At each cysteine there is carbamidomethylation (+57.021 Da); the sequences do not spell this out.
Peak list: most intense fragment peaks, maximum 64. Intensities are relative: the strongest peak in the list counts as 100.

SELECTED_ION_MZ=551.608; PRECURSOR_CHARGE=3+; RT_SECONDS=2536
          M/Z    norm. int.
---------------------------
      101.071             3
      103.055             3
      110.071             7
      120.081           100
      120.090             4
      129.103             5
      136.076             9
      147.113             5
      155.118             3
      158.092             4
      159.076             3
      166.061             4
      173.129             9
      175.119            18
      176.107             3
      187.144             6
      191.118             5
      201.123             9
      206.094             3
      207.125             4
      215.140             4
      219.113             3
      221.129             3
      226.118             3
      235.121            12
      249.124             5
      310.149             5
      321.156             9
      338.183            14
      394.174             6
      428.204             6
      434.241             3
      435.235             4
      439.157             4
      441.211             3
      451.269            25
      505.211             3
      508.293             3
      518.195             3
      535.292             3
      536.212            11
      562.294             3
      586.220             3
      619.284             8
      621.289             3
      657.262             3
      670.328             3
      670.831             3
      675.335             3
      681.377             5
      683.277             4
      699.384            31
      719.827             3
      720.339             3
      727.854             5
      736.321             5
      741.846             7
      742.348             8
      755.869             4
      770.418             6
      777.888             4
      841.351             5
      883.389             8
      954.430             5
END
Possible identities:
#1 LSPHN[+0.9840]ADFAFTLYR - 95%
Modified residues: deamidation on N5
Formula: C77H109N19O22
Calculated monoisotopic mass: 1651.7995 Da
Taxon: Salmo salar
Precursor neutral mass: 1651.802 Da
Peak identities: immonium H (110.071), immonium F (120.081), immonium Y (136.076), y1-NH3 (158.092), a2 (173.129), y1 (175.119), internal TL-CO (187.144), internal FA-CO (191.118), b2 (201.123), internal PH-CO (207.125), internal TL (215.140), internal FA (219.113), internal FT-CO (221.129), internal PH (235.121), internal FT (249.124), y2-NH3 (321.156), y2 (338.183), y3-NH3 (434.241), b4 (435.235), internal HN[+0.9840]AD (439.157), y3 (451.269), y4-NH3 (535.292), internal PHN[+0.9840]AD (536.212), y5-H2O (681.377), internal PHN[+0.9840]ADF (683.277), y5 (699.384), b7 (736.321), y6 (770.418), b8 (883.389), b9 (954.430)

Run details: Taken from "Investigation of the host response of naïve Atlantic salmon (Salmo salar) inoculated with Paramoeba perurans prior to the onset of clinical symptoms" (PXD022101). The sample analysed here came from Salmo salar. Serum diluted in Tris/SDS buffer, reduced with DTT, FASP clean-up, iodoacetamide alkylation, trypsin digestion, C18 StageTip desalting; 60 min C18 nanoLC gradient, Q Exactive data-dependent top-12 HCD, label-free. The sample: material: blood serum. Proteins were digested with trypsin. How were the spectra acquired? On Q Exactive, using HCD.